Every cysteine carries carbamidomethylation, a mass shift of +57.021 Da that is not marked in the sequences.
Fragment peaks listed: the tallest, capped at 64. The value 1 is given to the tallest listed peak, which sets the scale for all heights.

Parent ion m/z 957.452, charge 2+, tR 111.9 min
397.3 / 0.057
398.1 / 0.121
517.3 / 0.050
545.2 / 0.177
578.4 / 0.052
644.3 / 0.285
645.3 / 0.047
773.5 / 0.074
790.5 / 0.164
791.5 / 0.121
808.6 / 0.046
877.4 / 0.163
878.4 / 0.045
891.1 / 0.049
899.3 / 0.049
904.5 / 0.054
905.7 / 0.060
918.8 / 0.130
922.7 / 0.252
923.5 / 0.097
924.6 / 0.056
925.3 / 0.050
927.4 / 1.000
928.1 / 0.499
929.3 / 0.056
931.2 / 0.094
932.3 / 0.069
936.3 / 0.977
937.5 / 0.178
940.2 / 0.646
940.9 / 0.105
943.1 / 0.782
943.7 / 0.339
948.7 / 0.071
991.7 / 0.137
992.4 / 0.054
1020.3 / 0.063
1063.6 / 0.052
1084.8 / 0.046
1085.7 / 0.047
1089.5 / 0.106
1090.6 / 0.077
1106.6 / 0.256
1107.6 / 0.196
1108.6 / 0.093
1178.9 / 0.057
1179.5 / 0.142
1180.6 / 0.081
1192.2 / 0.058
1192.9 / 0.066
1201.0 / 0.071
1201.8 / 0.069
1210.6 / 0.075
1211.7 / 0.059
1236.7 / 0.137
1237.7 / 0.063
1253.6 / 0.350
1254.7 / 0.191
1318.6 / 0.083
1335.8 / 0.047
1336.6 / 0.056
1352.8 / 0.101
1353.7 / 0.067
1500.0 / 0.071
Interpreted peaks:
  397.3 b(4)-H2O+
  398.1 b(4)-NH3+
  545.2 b(5)-NH3+
  578.4 y(4)+
  644.3 b(6)-NH3+
  645.3 b(6)-NH3+ isotope
  773.5 y(6)-NH3+
  790.5 y(6)+
  877.4 y(7)+
  878.4 y(7)+ isotope
  948.7 prec-H2O++
  991.7 y(8)+
  1106.6 y(9)+
  1107.6 y(9)+ isotope
  1236.7 y(10)-NH3+
  1237.7 y(10)-NH3+ isotope
  1253.6 y(10)+
  1254.7 y(10)+ isotope
  1318.6 b(12)-H2O+
  1335.8 y(11)-NH3+
  1336.6 b(12)+
  1352.8 y(11)+
  1353.7 y(11)+ isotope
Top hit: QGNDFVFDNSPDFLK[+43.0058]K - 0.80; else QGNDFVFDNSPDFLKK[+43.0058] - 0.05
The peaks do not settle the modification site.
Neutral mass: 1912.889 Da

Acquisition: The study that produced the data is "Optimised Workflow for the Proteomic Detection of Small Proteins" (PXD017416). Origin (species): Bacillus subtilis subsp. subtilis str. 168. Recorded for this sample: strain: 168 trp+; material: cells; extract: Lys-C digest; method: LTQ Orbitrap Elite, CID. MS/MS fragmentation: CID. MS2 resolution: low (0.5 m/z tolerance).